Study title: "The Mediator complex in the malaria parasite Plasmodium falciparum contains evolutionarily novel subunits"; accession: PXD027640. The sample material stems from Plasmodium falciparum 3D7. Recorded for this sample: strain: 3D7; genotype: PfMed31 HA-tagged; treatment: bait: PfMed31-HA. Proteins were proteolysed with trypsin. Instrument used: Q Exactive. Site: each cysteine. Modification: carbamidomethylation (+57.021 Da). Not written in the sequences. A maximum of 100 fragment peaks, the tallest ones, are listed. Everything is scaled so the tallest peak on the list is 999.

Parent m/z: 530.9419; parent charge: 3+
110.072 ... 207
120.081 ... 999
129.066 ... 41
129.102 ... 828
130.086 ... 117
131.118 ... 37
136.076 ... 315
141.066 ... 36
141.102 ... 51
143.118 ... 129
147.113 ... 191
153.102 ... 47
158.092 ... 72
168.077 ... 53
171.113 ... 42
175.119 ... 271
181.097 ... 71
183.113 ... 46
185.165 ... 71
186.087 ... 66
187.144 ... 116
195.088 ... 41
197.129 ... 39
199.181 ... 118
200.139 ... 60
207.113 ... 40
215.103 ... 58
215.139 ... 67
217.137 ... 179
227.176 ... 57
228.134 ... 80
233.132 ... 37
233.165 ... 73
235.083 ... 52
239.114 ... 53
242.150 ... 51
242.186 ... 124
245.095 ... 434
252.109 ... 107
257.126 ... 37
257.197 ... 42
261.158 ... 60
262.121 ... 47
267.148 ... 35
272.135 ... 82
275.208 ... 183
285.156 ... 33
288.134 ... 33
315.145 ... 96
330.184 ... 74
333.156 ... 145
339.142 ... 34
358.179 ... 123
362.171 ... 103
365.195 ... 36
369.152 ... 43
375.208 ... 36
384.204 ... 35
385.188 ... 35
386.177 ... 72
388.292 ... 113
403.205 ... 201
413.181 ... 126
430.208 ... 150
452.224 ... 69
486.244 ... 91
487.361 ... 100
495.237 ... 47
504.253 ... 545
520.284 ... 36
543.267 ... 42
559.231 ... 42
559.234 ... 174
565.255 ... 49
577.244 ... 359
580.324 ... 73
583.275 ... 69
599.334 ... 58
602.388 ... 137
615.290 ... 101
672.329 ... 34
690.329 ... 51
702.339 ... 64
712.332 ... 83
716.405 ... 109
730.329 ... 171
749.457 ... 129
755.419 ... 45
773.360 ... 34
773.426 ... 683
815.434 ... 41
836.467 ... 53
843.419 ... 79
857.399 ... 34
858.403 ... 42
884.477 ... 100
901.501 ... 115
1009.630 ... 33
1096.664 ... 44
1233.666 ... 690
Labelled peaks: y1 +R (175.119) | y3 +NN (403.205) | y4 +T (504.253) | y6 +VL (716.405) | y7 +G (773.426) | b2 +QG (186.087) | b3 +F (333.156) | b4 +P (430.208) | b5 +M(+15.99) (577.244) | b6 +I (690.329) | y2-NH3 (272.135) | y3-NH3 (386.177) | y4-H2O (486.244) | y7-H2O (755.419) | b2-H2O (168.077) | b3-H2O (315.145) | b4-NH3 (413.181) | b5-H2O (559.234) | b8-H2O (857.399) | a2 (158.092) | int(QGV) (285.156) | int(PM(+15.99)I) (358.179) | immonium F (120.081)
Leading candidate: QGFPM(+15.99)IQGVLTNNR (confident)
Chemical formula: C68H111N21O21S
Source protein: 40S ribosomal protein S6 (PF3D7_1342000, Q8IDR9)
Position in protein: 59-72
Organism: Plasmodium falciparum
Stretches of unproven order: Q1-G2, V9-L10